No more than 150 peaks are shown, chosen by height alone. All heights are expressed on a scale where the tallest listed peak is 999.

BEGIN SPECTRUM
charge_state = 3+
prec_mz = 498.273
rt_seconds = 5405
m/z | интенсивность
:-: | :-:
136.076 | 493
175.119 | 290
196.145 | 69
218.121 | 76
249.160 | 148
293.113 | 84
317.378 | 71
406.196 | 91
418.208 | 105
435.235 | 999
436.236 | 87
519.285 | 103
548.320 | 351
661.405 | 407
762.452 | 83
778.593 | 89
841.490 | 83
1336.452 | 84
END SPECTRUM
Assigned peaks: 175.119 is y1, 435.235 is y3, 218.121 is y3(2+), 548.320 is y4, 661.405 is y5, 762.452 is y6, 406.196 is b3, 519.285 is b4, 418.208 is y3-NH3, 841.490 is y7-H2O, 249.160 is a2, 293.113 is internal YE, 136.076 is Y immonium, 436.236 is y3 iso1
Sequence: IYEIDPTLLPYR
Est. probability: 0.99
Explained intensity: 92%
Bond coverage: 7 of 11

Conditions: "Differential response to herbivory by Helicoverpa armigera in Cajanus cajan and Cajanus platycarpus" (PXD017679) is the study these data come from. Species of origin: Cajanus cajan. Digestion of the proteins employed trypsin. Mass spectrometer: Q Exactive HF.